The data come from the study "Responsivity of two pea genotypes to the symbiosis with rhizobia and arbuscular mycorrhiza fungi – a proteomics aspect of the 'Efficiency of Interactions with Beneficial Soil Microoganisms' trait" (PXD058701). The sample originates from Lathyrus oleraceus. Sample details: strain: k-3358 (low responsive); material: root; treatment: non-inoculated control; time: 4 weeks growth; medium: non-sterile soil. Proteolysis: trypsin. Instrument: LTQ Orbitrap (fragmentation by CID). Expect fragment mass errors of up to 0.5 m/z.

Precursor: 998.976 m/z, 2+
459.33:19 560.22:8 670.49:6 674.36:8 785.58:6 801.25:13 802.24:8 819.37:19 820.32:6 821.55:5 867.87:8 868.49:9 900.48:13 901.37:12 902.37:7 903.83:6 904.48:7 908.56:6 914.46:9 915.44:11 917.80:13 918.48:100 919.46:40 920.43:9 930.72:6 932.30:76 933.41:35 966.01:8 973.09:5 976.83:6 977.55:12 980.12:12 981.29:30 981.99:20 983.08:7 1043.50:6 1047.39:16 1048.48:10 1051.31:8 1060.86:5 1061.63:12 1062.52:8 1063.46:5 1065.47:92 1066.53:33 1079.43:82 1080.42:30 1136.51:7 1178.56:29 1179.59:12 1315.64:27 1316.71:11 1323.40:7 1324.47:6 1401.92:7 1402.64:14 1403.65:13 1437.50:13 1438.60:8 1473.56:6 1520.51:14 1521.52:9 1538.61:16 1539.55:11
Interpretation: MMFNASHIFPFNTPNTK
Estimated confidence: 99%
Modifications: none | Elemental formula: C91H133N23O24S2 | Theoretical neutral mass: 1995.9335 Da | Backbone bonds with an ion: 10 of 16 | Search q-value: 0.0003 | Measured neutral mass: 1995.937 Da
Assigned peaks: {"y4": 459.33, "y5": 560.22, "y6": 674.36, "b7-18": 801.25, "b7": 819.37, "b7 isotope": 820.32, "y15(2+)": 867.87, "y8-18": 900.48, "y8": 918.48, "y8 isotope": 919.46, "b8": 932.30, "b8 isotope": 933.41, "y9-18": 1047.39, "y9": 1065.47, "y9 isotope": 1066.53, "b9": 1079.43, "b9 isotope": 1080.42, "y10": 1178.56, "y10 isotope": 1179.59, "y11": 1315.64, "y11 isotope": 1316.71, "b11": 1323.40, "b11 isotope": 1324.47, "y12": 1402.64, "y12 isotope": 1403.65, "b12": 1437.50, "b12 isotope": 1438.60, "y13": 1473.56, "b13": 1538.61, "b13 isotope": 1539.55}